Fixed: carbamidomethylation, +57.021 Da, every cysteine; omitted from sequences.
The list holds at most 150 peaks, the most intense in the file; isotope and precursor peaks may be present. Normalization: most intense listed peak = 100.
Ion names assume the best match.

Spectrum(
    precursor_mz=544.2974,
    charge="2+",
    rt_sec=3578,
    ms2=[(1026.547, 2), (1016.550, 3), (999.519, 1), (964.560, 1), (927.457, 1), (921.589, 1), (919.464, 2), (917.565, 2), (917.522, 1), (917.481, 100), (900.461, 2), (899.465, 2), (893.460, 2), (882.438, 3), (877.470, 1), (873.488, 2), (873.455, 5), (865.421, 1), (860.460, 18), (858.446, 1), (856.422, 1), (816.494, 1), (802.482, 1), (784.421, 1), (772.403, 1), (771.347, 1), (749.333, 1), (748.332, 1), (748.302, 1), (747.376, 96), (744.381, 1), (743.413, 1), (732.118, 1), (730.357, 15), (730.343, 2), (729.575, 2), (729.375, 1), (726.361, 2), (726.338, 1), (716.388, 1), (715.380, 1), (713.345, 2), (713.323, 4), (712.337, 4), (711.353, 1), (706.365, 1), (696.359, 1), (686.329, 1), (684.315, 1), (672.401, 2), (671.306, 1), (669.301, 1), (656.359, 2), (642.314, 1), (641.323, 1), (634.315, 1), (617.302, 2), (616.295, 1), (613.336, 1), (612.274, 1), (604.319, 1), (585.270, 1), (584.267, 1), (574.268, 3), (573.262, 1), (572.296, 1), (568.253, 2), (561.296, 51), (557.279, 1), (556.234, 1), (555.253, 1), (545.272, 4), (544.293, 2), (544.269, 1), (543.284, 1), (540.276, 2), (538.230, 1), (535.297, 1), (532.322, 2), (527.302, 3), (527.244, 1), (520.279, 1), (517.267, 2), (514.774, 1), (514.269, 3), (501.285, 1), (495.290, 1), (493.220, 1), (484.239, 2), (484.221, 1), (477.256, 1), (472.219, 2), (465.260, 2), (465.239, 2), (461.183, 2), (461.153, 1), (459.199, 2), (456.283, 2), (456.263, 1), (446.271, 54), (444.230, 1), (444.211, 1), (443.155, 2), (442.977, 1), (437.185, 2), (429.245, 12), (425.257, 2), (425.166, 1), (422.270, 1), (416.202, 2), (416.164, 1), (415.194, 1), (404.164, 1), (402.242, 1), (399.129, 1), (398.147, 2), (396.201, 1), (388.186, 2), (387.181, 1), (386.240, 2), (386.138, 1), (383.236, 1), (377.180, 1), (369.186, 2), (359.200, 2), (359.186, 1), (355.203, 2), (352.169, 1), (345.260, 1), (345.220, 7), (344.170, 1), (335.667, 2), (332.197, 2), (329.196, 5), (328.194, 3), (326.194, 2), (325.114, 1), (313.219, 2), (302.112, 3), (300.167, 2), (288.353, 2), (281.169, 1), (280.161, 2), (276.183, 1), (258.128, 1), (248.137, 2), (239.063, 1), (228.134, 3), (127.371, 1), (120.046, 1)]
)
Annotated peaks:
mz,ion
345.220,y3
446.271,y4
561.296,y5
747.376,y6
860.460,y7
917.481,y8
1016.550,y9
228.134,b3
527.302,b5
328.194,y3-NH3
429.245,y4-NH3
730.357,y6-NH3
899.465,y8-H2O
900.461,y8-NH3
999.519,y9-NH3
535.297,precursor-H2O++
544.293,precursor++
300.167,internal LW
302.112,internal WD
415.194,internal LWD
456.263,internal VGLW
472.219,internal GLWD
Match: AVGLWDTGLR
Estimated probability: 99%
Next best: none
Modifications: none | Theoretical neutral mass: 1086.5822 Da | Intensity explained: 67% | Bond coverage: 7 of 9 | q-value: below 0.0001 | Neutral mass: 1086.580 Da | Residues whose order the peaks leave open: G8-R10

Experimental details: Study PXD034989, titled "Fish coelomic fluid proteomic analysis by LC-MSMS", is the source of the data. The protease used was trypsin. Which instrument? timsTOF Pro.